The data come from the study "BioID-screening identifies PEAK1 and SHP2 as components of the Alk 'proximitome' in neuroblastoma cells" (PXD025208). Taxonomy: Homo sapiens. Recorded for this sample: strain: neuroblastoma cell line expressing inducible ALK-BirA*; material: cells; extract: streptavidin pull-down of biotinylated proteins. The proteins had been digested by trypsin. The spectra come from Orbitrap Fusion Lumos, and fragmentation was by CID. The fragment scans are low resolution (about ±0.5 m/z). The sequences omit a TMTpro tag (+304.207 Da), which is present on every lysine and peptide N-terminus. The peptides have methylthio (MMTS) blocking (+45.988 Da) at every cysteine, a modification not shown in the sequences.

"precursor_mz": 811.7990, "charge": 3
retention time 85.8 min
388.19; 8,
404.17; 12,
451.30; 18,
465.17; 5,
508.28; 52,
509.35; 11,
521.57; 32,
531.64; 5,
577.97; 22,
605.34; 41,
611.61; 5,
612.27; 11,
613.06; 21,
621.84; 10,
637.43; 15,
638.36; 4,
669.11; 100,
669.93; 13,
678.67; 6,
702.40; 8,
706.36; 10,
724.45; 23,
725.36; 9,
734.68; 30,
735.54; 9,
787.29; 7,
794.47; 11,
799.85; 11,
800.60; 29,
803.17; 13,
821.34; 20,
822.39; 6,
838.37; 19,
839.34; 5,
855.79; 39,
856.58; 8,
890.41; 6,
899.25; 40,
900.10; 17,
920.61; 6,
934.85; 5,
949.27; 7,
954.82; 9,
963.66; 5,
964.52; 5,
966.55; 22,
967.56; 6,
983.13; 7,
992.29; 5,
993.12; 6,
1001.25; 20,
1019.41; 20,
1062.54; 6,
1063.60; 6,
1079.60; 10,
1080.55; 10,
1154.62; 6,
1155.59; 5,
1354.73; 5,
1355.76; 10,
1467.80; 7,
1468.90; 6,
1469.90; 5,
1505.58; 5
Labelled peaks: 451.30 (y1), 508.28 (y2), 637.43 (y3), 724.45 (y4), 838.37 (y5), 966.55 (y6), 1079.60 (y7), 404.17 (b1), 702.40 (b4), 521.57 (b7++), 1154.62 (b8), 577.97 (b8++), 621.84 (b9++), 1354.73 (b10), 1467.80 (b11), 734.68 (b11++), 855.79 (b13++), 899.25 (b14++), 992.29 (b16++), 706.36 (y4-H2O), 821.34 (y5-NH3), 1062.54 (y7-NH3), 612.27 (b9-H2O++), 669.11 (b10-H2O++), 954.82 (b15-H2O++), 983.13 (b16-H2O++), 509.35 (y2 isotope), 638.36 (y3 isotope), 725.36 (y4 isotope), 822.39 (y5-NH3 isotope), 839.34 (y5 isotope), 967.56 (y6 isotope), 1155.59 (b8 isotope), 1468.90 (b11 isotope)
Top hit: VSPNPELLSLLQNSEGK - 99%
Intensity explained: 65% | Backbone bonds with an ion: 12 of 16 | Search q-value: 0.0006 | Protein match: Synaptopodin-2 (SYNPO2, Q9UMS6) | Position in protein: 704-720 | Taxon: Homo sapiens | Precursor neutral mass: 2432.375 Da | Residues the ladder does not order: S2-N4, P5-L7